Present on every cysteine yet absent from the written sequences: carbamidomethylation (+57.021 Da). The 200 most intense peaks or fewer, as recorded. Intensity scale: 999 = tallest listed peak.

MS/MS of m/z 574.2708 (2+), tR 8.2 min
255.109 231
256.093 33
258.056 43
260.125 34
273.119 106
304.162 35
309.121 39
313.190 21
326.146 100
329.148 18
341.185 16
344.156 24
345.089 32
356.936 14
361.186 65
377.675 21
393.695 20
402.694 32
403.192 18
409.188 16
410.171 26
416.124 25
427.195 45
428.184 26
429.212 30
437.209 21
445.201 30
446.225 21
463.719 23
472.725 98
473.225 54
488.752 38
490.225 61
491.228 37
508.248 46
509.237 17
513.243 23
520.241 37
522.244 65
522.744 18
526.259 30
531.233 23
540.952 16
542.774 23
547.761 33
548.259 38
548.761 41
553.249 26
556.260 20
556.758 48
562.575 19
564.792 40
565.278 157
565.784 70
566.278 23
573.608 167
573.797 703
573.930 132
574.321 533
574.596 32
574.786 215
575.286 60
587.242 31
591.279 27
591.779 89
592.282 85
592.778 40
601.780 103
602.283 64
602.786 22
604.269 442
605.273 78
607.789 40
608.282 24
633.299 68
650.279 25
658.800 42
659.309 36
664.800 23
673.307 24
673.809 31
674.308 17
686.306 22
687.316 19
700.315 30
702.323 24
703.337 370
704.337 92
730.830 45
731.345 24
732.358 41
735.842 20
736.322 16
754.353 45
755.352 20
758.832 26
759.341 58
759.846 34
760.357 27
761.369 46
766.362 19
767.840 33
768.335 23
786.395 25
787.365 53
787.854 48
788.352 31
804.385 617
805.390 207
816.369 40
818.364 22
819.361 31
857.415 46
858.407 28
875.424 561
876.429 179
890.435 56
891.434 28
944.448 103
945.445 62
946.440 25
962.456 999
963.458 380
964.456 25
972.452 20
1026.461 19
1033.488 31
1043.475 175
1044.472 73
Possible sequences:
* NASATVNEDAR | 99%
Calculated mass: 1146.5265 Da | Mass error: +0.5 ppm | Intensity explained: 53% | Backbone bonds with an ion: 8 of 10 | Order not shown by the fragments: D9-R11
Fragment assignments: 962.456 [y9+] | 804.385 [y7+] | 875.424 [y8+] | 604.269 [y5+] | 963.458 [y9+ isotope] | 703.337 [y6+] | 255.109 [b3-H2O+] | 805.390 [y7+ isotope] | 876.429 [y8+ isotope] | 273.119 [b3+] | 944.448 [y9-H2O+] | 326.146 [b4-H2O+] | 472.725 [y9-H2O++] | 704.337 [y6+ isotope] | 605.273 [y5+ isotope] | 361.186 [y3+] | 945.445 [y9-H2O+ isotope] | 490.225 [y4+] | 473.225 [y9-H2O++ isotope] | 787.365 [b8+] | 508.248 [y10-H2O++] | 857.415 [y8-H2O+] | 427.195 [b5-H2O+] | 491.228 [y4+ isotope] | 260.125 [SAT internal] | 256.093 [b3-NH3+] | 402.694 [y7++] | 587.242 [y5-NH3+] | 1033.488 [y10+] | 526.259 [b6-H2O+] | 445.201 [b5+] | 429.212 [y8-H2O++] | 858.407 [y8-NH3+] | 428.184 [b5-NH3+] | 946.440 [y9-H2O+ 2nd isotope] | 964.456 [y9+ 2nd isotope] | 344.156 [b4+] | 686.306 [y6-NH3+] | 393.695 [y7-H2O++] | 403.192 [y7++ isotope]

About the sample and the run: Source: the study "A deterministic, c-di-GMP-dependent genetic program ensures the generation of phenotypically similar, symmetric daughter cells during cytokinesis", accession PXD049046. Species: Myxococcus xanthus. The sample: material: cells; treatment: biotin 100 µM and cephalexin 35 µg/ml; time: 4 h; medium: 1% CTT liquid medium; extract: streptavidin enrichment of biotinylated proteins, on-bead tryptic digest. The peptides come from proteins digested with trypsin. Acquired on Orbitrap Exploris 480 with HCD.